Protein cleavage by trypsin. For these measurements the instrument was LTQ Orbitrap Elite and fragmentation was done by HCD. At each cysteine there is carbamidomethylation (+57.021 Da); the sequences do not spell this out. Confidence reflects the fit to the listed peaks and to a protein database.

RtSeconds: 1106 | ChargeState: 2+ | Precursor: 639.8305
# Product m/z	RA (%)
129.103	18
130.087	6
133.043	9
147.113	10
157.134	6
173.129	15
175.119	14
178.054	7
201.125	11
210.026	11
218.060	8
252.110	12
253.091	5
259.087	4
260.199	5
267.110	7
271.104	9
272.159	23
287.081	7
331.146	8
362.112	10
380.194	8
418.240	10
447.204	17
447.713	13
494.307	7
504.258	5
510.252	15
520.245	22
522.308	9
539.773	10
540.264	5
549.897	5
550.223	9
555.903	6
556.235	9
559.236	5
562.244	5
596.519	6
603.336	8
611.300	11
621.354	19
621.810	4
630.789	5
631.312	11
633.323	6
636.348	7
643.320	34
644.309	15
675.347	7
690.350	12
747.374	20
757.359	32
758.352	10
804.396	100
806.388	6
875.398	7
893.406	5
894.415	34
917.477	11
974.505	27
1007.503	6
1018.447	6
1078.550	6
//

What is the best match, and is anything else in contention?
SIAIHNPANGER (99%)

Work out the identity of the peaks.
y1+ (175.119); y6+ (643.320); y7+ (757.359); y8+ (894.415); y8++ (447.713); y9+ (1007.503); y9++ (504.258); y10+ (1078.550); y10++ (539.773); b2+ (201.125); b3+ (272.159); b5+ (522.308); b6+ (636.348); a2+ (173.129); a5+ (494.307); parent-NH3++ (631.312)

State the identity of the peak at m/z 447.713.
You are looking at y8++ at m/z 447.713, which corresponds to the last 8 residues (HNPANGER), charge 2+.

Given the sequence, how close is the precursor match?
The error is -0.9 ppm, given a calculated m/z of 639.8311.

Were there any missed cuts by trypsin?
There are none.

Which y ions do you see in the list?
y1, y6, y7, y8, y9 and y10.